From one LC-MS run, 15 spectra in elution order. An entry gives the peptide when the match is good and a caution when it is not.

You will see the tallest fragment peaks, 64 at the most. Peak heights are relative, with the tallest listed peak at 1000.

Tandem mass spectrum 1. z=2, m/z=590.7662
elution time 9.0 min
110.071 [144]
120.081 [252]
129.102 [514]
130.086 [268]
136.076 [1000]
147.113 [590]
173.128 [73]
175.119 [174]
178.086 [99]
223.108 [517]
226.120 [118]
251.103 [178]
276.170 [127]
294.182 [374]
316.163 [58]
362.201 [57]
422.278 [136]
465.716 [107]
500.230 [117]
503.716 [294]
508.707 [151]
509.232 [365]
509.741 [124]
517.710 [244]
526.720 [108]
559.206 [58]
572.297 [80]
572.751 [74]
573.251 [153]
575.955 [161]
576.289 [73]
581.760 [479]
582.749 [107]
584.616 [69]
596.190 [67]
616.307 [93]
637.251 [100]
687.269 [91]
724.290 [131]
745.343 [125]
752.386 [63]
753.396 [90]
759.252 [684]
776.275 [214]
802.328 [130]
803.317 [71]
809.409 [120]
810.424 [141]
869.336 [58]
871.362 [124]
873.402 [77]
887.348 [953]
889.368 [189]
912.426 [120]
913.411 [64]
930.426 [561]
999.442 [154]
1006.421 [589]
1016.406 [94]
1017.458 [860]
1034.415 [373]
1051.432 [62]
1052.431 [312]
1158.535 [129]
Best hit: YSGQEGDKFK with a sodium ion in place of a proton (+21.982 Da); the site is not settled (0.90)
Precursor neutral mass: 1179.518 Da
Peak annotations:
* 147.11 = y1
* 294.18 = y2
* 422.28 = y3
* 745.34 = y6
* 873.40 = y7
* 930.43 = y8
* 465.72 = y8^2
* 1017.46 = y9
* 509.23 = y9^2
* 251.10 = b2
* 759.25 = b7
* 887.35 = b8
* 1034.42 = b9
* 517.71 = b9^2
* 129.10 = y1-H2O
* 130.09 = y1-NH3
* 276.17 = y2-H2O
* 999.44 = y9-H2O
* 500.23 = y9-H2O^2
* 869.34 = b8-H2O
* 1016.41 = b9-H2O
* 508.71 = b9-H2O^2
* 223.11 = a2
* 1006.42 = a9
* 581.76 = parent-H2O^2
* 120.08 = imm(F)
* 136.08 = imm(Y)

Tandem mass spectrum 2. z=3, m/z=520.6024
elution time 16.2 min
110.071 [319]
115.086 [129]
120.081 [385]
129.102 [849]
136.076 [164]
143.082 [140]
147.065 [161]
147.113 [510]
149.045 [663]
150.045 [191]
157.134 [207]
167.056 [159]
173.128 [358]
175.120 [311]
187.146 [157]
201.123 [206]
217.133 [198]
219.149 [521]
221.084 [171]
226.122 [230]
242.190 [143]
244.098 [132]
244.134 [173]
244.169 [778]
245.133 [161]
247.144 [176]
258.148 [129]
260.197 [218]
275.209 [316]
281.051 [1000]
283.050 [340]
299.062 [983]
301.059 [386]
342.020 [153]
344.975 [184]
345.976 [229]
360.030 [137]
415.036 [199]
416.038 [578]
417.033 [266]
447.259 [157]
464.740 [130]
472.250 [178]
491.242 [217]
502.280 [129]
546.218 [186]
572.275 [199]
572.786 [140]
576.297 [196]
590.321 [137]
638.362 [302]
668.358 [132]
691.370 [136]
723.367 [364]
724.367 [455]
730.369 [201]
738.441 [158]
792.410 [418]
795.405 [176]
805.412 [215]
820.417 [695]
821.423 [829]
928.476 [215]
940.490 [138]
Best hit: DQEALVVHHENIR (0.55)
Precursor neutral mass: 1558.785 Da
Peak annotations:
* 175.12 = y1
* 668.36 = y5
* 805.41 = y6
* 502.28 = y8^2
* 244.10 = b2
* 110.07 = imm(H)

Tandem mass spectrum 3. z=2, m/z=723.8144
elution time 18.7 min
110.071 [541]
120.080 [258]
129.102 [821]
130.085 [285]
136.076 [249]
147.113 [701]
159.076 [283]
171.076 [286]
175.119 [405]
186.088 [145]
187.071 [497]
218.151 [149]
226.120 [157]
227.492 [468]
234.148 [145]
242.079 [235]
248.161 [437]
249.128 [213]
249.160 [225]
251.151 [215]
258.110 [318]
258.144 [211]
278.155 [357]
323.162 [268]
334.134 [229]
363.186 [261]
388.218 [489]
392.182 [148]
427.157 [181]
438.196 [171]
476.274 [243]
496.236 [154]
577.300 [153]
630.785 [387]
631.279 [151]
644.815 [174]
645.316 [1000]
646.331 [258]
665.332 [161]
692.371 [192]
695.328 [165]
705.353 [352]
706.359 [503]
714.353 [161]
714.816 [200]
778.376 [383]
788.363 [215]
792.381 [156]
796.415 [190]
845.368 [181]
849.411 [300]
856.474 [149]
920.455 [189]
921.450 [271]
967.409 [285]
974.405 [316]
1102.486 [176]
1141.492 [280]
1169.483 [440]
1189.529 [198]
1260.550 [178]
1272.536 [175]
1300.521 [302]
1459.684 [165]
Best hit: GEASKEDIDMAMK and a sodium ion in place of a proton (+21.982 Da), position not fixed by the fragments (0.90)
Precursor neutral mass: 1445.614 Da
Peak annotations:
* 147.11 = y1
* 278.16 = y2
* 974.41 = y8
* 1102.49 = y9
* 1189.53 = y10
* 1260.55 = y11
* 630.79 = y11^2
* 187.07 = b2
* 258.11 = b3
* 967.41 = b9
* 1169.48 = b11
* 1300.52 = b12
* 129.10 = y1-H2O
* 130.09 = y1-NH3
* 159.08 = a2
* 1141.49 = a11
* 1272.54 = a12
* 714.82 = parent-H2O^2
* 438.20 = internal ASKE[Cation:Na]

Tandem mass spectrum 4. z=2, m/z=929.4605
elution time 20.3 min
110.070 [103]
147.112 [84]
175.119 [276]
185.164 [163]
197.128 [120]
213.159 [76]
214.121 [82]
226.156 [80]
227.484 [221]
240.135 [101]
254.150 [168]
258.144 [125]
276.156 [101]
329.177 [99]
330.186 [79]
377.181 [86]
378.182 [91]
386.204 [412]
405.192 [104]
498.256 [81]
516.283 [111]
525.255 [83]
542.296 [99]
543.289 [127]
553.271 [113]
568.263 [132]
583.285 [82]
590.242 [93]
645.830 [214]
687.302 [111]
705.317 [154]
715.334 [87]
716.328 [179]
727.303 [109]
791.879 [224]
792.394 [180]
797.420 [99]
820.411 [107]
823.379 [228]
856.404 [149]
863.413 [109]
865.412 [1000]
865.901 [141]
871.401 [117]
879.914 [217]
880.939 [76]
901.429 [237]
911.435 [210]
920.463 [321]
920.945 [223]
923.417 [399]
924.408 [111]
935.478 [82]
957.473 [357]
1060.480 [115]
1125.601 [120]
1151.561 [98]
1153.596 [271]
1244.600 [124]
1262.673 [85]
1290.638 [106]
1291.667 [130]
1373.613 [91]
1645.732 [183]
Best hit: VLGSQEALHPVHYEEK plus a sodium ion in place of a proton (+21.982 Da), site not determined (0.90)
Precursor neutral mass: 1856.906 Da
Peak annotations:
* 147.11 = y1
* 276.16 = y2
* 405.19 = y3
* 568.26 = y4
* 705.32 = y5
* 901.43 = y7
* 1645.73 = y14
* 823.38 = y14^2
* 879.91 = y15^2
* 213.16 = b2
* 820.41 = b8
* 957.47 = b9
* 1153.60 = b11
* 1290.64 = b12
* 645.83 = b12^2
* 791.88 = b14^2
* 856.40 = b15^2
* 258.14 = y2-H2O
* 687.30 = y5-H2O
* 871.40 = y15-NH3^2
* 185.16 = a2
* 1125.60 = a11
* 920.46 = parent-H2O^2
* 920.95 = parent-NH3^2
* 197.13 = internal PV
* 386.20 = internal LGSQ
* 110.07 = imm(H)

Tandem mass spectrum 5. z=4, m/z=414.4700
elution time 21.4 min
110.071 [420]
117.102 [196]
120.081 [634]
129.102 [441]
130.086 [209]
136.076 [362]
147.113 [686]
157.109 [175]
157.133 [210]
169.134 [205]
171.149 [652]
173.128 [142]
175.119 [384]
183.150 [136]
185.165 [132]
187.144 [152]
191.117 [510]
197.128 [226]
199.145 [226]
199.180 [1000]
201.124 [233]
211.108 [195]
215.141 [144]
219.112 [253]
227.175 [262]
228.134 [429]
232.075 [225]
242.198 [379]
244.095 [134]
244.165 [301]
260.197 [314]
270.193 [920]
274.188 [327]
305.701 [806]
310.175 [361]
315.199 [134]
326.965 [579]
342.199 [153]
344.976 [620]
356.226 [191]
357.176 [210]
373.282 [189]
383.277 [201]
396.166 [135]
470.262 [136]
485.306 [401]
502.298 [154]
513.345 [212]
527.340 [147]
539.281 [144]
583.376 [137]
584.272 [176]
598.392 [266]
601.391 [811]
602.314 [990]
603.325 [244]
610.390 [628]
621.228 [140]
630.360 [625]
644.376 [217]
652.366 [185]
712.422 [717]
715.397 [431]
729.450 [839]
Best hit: RLLEGED[Dehydrated]AHLTQYK (0.20) / RLLEGE[Dehydrated]DAHLTQYK (0.10) / RLLE[Dehydrated]GEDAHLTQYK (0.10)
Positional isomers that this scan does not fully resolve.
Precursor neutral mass: 1653.851 Da
Peak annotations (best match):
* 147.11 = y1
* 310.18 = y2
* 539.28 = y4
* 652.37 = y5
* 270.19 = b2
* 383.28 = b3
* 129.10 = y1-H2O
* 130.09 = y1-NH3
* 211.11 = y3-NH3^2
* 242.20 = a2
* 110.07 = imm(H)
* 136.08 = imm(Y)

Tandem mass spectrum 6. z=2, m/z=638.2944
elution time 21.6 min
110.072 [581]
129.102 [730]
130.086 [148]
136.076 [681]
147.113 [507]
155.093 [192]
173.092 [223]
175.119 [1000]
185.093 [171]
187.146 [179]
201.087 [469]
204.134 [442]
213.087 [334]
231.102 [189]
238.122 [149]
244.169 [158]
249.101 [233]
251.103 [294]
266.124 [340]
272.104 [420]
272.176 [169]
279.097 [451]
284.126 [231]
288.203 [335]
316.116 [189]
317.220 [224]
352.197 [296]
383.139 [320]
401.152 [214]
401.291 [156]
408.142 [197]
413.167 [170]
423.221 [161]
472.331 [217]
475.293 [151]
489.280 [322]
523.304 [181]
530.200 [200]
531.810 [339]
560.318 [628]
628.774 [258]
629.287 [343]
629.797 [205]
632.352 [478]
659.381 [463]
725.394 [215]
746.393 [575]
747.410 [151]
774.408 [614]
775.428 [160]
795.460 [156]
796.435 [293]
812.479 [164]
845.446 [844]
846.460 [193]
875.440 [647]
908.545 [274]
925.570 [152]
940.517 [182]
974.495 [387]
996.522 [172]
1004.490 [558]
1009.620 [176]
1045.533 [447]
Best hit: C[Pyro-carbamidomethyl]KEENC[Carbamidomethyl]AILR (0.75)
Precursor neutral mass: 1274.574 Da
Peak annotations:
* 175.12 = y1
* 288.20 = y2
* 401.29 = y3
* 472.33 = y4
* 632.35 = y5
* 746.39 = y6
* 875.44 = y7
* 1004.49 = y8
* 272.10 = b2
* 401.15 = b3
* 530.20 = b4
* 383.14 = b3-H2O
* 629.29 = parent-H2O^2

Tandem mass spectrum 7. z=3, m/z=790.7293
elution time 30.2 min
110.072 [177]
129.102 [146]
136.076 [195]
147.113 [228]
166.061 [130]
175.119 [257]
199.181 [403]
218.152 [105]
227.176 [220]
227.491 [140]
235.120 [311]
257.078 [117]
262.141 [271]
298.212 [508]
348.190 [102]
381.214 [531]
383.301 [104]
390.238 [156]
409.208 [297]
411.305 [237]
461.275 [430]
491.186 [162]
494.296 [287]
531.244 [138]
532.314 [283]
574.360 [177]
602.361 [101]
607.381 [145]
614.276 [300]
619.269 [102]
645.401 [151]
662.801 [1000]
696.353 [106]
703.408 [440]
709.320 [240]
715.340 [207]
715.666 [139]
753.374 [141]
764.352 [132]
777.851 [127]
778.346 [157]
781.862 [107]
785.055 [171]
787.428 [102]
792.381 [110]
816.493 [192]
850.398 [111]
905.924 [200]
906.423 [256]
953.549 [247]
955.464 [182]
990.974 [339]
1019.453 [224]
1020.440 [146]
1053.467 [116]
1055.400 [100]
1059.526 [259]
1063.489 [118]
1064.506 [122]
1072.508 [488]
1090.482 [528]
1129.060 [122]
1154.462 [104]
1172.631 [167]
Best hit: LLYAVNTHC[Carbamidomethyl]HADHITGSGLLR and a sodium ion in place of a proton (+21.982 Da), position not fixed by the fragments (0.90)
Precursor neutral mass: 2369.166 Da
Peak annotations:
* 175.12 = y1
* 602.36 = y6
* 703.41 = y7
* 816.49 = y8
* 953.55 = y9
* 905.92 = y16^2
* 955.46 = y17^2
* 990.97 = y18^2
* 715.34 = y19^3
* 1129.06 = y20^2
* 227.18 = b2
* 390.24 = b3
* 461.28 = b4
* 1072.51 = b9
* 709.32 = b12^2
* 777.85 = b13^2
* 1063.49 = y19-H2O^2
* 199.18 = a2
* 785.06 = parent-NH3^3
* 348.19 = internal LYA
* 110.07 = imm(H)
* 136.08 = imm(Y)
* 778.35 = b13^2 M+1
* 906.42 = y16^2 M+1

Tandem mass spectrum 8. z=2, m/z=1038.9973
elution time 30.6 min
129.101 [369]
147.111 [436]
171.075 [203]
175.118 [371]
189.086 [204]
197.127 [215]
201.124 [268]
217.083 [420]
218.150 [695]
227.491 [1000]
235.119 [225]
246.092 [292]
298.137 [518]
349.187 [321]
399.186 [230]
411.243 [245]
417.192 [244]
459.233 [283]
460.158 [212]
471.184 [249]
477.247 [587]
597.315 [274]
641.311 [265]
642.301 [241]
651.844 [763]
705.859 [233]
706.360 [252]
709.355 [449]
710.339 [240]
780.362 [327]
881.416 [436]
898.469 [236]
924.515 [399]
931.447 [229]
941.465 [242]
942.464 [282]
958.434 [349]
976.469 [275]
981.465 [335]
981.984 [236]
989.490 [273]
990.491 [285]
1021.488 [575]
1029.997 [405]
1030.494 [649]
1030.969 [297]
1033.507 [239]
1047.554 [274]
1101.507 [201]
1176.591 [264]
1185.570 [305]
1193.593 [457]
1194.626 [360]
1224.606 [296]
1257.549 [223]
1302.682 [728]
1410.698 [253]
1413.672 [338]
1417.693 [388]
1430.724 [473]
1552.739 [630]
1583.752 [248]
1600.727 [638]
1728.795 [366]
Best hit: DTVTQDN[Deamidated]GIRPSSLDQMAK (0.99)
Mods: deamidation on N7
Chemical formula: C84H141N25O34S
Error: +0.3 ppm
Intensity explained: 45%
Precursor neutral mass: 2075.980 Da
Peak annotations:
* 147.11 = y1
* 218.15 = y2
* 349.19 = y3
* 477.25 = y4
* 976.47 = y9
* 1302.68 = y12
* 651.84 = y12^2
* 1417.69 = y13
* 709.36 = y13^2
* 881.42 = y16^2
* 981.47 = y18^2
* 217.08 = b2
* 417.19 = b4
* 1101.51 = b10
* 1600.73 = b15
* 1728.80 = b16
* 129.10 = y1-H2O
* 201.12 = y2-NH3
* 459.23 = y4-H2O
* 298.14 = b3-H2O
* 399.19 = b4-H2O
* 189.09 = a2
* 1030.00 = parent-H2O^2
* 1030.49 = parent-NH3^2

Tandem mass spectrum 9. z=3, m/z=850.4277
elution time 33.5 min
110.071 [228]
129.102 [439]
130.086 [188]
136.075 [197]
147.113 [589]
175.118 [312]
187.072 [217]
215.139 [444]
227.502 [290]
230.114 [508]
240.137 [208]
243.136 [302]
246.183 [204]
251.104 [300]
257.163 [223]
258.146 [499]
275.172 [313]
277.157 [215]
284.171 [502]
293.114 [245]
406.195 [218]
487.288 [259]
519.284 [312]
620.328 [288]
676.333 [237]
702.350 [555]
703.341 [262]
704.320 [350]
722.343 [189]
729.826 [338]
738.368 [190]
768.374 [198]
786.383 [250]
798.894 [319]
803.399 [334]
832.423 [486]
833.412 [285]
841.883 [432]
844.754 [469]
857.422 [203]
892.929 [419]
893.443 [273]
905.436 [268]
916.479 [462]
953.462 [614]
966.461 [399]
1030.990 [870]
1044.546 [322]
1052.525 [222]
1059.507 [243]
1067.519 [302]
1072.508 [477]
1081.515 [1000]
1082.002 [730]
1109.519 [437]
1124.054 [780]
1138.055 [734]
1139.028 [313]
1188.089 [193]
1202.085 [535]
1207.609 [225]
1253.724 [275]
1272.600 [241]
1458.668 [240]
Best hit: AAALRPEEDGAFRP[Oxidation]SEAFETLQK (0.35)
Precursor neutral mass: 2548.261 Da
Peak annotations:
* 147.11 = y1
* 275.17 = y2
* 1052.53 = y9
* 798.89 = y14^2
* 953.46 = b9
* 1081.52 = b11
* 857.42 = b16^2
* 892.93 = b17^2
* 966.46 = b18^2
* 1030.99 = b19^2
* 1138.06 = b21^2
* 1202.09 = b22^2
* 129.10 = y1-H2O
* 130.09 = y1-NH3
* 257.16 = y2-H2O
* 258.15 = y2-NH3
* 1072.51 = b20-H2O^2
* 844.75 = parent-NH3^3

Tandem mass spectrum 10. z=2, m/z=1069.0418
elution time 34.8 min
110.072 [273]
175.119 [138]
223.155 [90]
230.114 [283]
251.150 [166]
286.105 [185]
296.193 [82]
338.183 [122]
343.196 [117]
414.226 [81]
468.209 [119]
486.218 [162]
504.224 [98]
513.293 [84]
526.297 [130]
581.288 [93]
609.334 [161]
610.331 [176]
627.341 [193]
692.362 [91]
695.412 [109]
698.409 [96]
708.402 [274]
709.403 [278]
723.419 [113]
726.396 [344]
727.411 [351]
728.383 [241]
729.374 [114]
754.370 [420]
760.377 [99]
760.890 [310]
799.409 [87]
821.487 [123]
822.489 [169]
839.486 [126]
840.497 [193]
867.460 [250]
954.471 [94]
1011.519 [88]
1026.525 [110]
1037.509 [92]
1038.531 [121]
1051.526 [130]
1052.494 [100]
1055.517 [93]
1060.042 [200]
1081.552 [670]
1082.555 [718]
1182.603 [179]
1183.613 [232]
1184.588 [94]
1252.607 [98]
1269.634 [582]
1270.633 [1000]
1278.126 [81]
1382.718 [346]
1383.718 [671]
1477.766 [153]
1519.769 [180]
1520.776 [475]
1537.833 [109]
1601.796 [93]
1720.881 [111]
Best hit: none found
Precursor neutral mass: 2136.069 Da

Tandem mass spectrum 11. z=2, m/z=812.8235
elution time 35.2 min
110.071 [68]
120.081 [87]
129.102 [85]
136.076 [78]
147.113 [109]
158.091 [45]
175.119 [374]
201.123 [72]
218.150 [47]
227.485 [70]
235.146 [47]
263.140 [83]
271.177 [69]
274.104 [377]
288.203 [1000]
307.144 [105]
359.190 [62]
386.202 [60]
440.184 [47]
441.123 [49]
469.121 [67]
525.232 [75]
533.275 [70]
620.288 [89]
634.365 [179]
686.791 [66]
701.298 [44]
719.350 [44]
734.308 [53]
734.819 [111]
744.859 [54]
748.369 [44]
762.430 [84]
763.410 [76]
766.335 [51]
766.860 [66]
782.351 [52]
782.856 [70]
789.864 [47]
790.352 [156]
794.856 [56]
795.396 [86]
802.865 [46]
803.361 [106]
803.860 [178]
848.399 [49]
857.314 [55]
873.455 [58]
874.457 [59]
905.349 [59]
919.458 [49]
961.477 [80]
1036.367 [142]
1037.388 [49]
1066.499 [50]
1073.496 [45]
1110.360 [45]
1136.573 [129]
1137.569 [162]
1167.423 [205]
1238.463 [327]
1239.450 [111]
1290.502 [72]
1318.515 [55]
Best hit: TGDIAMMDEQGFC[Carbamidomethyl]K with a sodium ion in place of a proton (+21.982 Da); the site is not settled (0.90)
Precursor neutral mass: 1623.632 Da
Peak annotations:
* 147.11 = y1
* 307.14 = y2
* 905.35 = y7
* 1167.42 = y9
* 1238.46 = y10
* 274.10 = b3
* 857.31 = b8
* 1318.52 = b12
* 129.10 = y1-H2O
* 120.08 = imm(F)

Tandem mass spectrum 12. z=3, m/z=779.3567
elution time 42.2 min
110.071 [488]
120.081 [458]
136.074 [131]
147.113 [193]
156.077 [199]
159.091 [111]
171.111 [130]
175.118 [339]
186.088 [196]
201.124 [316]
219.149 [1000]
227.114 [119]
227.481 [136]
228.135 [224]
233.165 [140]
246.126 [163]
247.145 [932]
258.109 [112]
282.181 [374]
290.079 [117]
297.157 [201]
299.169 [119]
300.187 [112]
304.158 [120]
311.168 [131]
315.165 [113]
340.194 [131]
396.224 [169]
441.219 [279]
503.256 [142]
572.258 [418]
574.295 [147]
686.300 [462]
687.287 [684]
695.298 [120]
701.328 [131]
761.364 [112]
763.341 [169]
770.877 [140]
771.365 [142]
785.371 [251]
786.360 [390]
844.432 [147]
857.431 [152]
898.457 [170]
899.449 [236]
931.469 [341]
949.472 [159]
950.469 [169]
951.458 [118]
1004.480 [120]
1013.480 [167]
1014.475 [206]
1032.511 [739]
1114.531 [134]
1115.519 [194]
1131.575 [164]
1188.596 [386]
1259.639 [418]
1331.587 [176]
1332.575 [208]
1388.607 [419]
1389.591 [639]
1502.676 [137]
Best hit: VFIGQEC[Carbamidomethyl]IGGC[Carbamidomethyl]TDLVN[Deamidated]MHER (0.95)
Mods: carbamidomethylation on C7, carbamidomethylation on C11 and deamidation on N16
Chemical formula: C97H154N28O33S3
Error: +3.7 ppm
Intensity explained: 52%
Precursor neutral mass: 2335.048 Da
Peak annotations:
* 175.12 = y1
* 304.16 = y2
* 441.22 = y3
* 572.26 = y4
* 687.29 = y5
* 786.36 = y6
* 899.45 = y7
* 1014.48 = y8
* 1115.52 = y9
* 1332.58 = y11
* 1389.59 = y12
* 695.30 = y12^2
* 1502.68 = y13
* 247.15 = b2
* 1004.48 = b9
* 686.30 = y12-H2O^2
* 219.15 = a2
* 171.11 = internal IG
* 186.09 = internal GQ
* 228.14 = internal IGG
* 258.11 = internal QE
* 290.08 = internal EC[Carbamidomethyl]
* 299.17 = internal IGQ
* 110.07 = imm(H)
* 120.08 = imm(F)

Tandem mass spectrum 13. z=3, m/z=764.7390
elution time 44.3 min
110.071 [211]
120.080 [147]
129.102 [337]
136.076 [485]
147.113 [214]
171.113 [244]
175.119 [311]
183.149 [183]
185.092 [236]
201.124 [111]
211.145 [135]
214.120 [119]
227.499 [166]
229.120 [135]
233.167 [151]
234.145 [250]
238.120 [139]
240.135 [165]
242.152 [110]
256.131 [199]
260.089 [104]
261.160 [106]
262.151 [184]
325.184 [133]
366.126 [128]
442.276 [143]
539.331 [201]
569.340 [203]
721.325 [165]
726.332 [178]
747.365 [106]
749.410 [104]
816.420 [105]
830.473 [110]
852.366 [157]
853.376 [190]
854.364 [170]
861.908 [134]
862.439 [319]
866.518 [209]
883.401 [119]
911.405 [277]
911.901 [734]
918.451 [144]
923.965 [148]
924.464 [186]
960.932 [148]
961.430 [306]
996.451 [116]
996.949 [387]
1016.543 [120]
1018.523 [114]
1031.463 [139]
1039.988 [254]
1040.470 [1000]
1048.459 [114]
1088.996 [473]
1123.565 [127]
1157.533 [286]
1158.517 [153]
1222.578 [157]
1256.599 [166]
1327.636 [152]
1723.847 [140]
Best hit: KQNVVPTVVAVGSDVDTDVLSK, carrying a sodium ion in place of a proton (+21.982 Da) at an undetermined site (0.40)
Precursor neutral mass: 2291.195 Da
Peak annotations:
* 147.11 = y1
* 234.15 = y2
* 1157.53 = y11
* 1256.60 = y12
* 1327.64 = y13
* 862.44 = y17^2
* 1018.52 = y20^2
* 569.34 = b5
* 866.52 = b8
* 923.97 = b18^2
* 129.10 = y1-H2O
* 996.45 = y9-NH3
* 240.14 = b2-NH3
* 120.08 = b2-H2O^2
* 325.18 = b6-NH3^2
* 260.09 = internal GSD
* 924.46 = b18^2 M+1

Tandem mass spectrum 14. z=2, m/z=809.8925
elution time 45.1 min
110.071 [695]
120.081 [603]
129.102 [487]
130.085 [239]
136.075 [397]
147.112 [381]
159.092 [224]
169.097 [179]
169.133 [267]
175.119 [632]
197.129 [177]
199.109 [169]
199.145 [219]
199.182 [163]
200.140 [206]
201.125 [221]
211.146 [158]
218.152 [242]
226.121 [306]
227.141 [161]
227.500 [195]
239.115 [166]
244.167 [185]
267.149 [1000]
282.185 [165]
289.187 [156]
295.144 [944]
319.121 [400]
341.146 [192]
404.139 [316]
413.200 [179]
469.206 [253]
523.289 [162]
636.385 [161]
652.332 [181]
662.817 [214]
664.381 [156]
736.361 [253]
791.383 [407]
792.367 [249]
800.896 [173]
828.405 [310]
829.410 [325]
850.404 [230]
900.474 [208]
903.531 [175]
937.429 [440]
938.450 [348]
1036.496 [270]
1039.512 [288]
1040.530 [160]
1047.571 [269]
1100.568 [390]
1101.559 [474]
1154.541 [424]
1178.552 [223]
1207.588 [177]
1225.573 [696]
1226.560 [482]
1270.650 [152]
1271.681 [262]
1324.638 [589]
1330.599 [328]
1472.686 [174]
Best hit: FFVADTANEALEAAK + a sodium ion in place of a proton (+21.982 Da) (site open) (0.90)
Precursor neutral mass: 1617.770 Da
Peak annotations:
* 147.11 = y1
* 218.15 = y2
* 289.19 = y3
* 938.45 = y9
* 1039.51 = y10
* 1154.54 = y11
* 1225.57 = y12
* 1324.64 = y13
* 662.82 = y13^2
* 736.36 = y14^2
* 295.14 = b2
* 1330.60 = b12
* 1472.69 = b14
* 129.10 = y1-H2O
* 130.09 = y1-NH3
* 200.14 = y2-H2O
* 201.13 = y2-NH3
* 850.40 = y8-NH3
* 267.15 = a2
* 800.90 = parent-H2O^2
* 120.08 = imm(F)

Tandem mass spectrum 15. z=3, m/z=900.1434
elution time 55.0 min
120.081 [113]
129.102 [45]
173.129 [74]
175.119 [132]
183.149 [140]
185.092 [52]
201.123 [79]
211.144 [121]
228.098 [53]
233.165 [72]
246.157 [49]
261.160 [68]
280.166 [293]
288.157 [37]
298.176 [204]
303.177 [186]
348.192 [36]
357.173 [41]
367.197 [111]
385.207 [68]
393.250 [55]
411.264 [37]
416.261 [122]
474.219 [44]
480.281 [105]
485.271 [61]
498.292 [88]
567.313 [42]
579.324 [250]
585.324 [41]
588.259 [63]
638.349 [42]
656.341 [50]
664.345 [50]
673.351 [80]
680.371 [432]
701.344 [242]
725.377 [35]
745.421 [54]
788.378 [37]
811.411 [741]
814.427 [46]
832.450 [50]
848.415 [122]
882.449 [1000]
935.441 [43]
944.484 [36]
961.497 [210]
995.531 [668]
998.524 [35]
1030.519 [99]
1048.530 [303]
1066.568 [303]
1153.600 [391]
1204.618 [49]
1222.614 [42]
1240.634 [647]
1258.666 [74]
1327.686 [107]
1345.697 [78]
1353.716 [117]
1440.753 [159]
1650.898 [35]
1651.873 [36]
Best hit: SEKENIFLSPLSISSALAMTYLGAR (0.75)
Precursor neutral mass: 2697.408 Da
Peak annotations:
* 175.12 = y1
* 246.16 = y2
* 303.18 = y3
* 416.26 = y4
* 579.32 = y5
* 680.37 = y6
* 811.41 = y7
* 882.45 = y8
* 995.53 = y9
* 1066.57 = y10
* 1153.60 = y11
* 1240.63 = y12
* 1353.72 = y13
* 1440.75 = y14
* 1650.90 = y16
* 474.22 = b4
* 588.26 = b5
* 701.34 = b6
* 848.42 = b7
* 961.50 = b8
* 1048.53 = b9
* 1258.67 = b11
* 1345.70 = b12
* 673.35 = b12^2
* 1222.61 = y12-H2O
* 1030.52 = b9-H2O
* 1327.69 = b12-H2O
* 664.35 = b12-H2O^2
* 173.13 = internal LS-CO
* 183.15 = internal PL-CO
* 185.09 = internal SP
* 201.12 = internal LS
* 211.14 = internal PL
* 233.17 = internal IF-CO
* 261.16 = internal IF
* 280.17 = internal LSP-H2O
* 288.16 = internal SIS
* 298.18 = internal LSP
* 348.19 = internal FLS
* 357.17 = internal ENI
* 385.21 = internal SPLS
* 485.27 = internal KENI
* 498.29 = internal PLSIS
* 585.32 = internal PLSISS
* 120.08 = imm(F)

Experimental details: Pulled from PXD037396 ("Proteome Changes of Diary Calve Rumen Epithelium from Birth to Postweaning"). Biological source: Bos taurus. The sample: strain: Holstein; material: rumen epithelium. Enzyme used for proteolysis: trypsin. The measurements used Q Exactive HF as the mass spectrometer and HCD for fragmentation.